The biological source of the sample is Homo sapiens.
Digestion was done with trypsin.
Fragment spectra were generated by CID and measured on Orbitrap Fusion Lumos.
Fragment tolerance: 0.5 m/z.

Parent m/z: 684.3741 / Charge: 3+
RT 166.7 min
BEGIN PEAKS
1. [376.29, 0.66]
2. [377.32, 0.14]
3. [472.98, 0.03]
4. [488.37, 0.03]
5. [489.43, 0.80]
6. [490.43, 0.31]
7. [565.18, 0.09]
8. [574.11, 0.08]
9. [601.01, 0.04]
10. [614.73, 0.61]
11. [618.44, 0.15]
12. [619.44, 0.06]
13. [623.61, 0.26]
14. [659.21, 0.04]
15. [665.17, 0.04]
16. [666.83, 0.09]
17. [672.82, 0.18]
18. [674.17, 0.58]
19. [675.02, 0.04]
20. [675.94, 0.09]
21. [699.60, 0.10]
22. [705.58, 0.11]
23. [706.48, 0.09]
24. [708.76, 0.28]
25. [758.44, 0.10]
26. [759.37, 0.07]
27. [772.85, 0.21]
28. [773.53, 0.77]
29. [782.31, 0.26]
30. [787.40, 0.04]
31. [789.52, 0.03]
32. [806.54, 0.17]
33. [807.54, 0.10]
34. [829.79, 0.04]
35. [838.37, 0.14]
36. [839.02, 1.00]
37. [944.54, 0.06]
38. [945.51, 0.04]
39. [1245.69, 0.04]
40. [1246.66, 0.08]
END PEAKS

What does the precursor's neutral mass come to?
2050.100 Da, calculated as (m/z − 1.00728) × 3.

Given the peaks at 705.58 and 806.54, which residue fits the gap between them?
It works out to 100.96, which fits threonine (T) (residue mass 101.05).

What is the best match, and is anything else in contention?
[+229.1629]-DNWISVDSVTSEIK[+229.1629] [0.99]

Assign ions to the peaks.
[(376.29, "y1"), (377.32, "y1 13C"), (489.43, "y2"), (490.43, "y2 13C"), (574.11, "b8++"), (618.44, "y3"), (619.44, "y3 13C"), (623.61, "b9++"), (674.17, "b10++"), (705.58, "y4"), (758.44, "b4"), (772.85, "b12-H2O++"), (782.31, "b12++"), (789.52, "y5-NH3"), (806.54, "y5"), (807.54, "y5 13C"), (838.37, "b13++"), (944.54, "b6"), (945.51, "b6 13C"), (1245.69, "b9")]

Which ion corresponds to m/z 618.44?
Ion: y3. m/z: 618.44. Corresponds to the last 3 residues (EIK), charge 1+.